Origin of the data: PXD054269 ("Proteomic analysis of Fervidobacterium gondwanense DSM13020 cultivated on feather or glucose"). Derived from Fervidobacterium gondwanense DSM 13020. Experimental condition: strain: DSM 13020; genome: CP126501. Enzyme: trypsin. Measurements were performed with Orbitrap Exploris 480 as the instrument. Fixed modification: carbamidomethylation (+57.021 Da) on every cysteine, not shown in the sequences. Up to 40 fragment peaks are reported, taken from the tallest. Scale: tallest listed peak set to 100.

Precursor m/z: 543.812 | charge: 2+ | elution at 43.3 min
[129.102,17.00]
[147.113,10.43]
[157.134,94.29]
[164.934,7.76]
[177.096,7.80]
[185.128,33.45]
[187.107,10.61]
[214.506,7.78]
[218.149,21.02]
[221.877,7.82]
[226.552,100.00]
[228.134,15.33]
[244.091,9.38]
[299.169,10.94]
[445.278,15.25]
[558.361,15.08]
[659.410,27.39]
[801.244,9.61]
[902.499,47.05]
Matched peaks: y1-H2O 129.102 | y1 147.113 | a2 157.134 | b2 185.128 | y2 218.149 | internal-LN 228.134 | internal-NE 244.091 | b3 299.169 | y4 445.278 | y5 558.361 | y6 659.410 | y8 902.499
Match: ALNETLNIAK [99%]
Elemental formula: C47H83N13O16
Monoisotopic mass: 1085.6081 Da
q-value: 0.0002
Protein: Succinyl-diaminopimelate desuccinylase (SAMN02745226_01024, A0A1M7SL52)
Taxon: Fervidobacterium gondwanense
Measured neutral mass: 1085.609 Da
Stretches of unproven order: A1-L2, N7-I8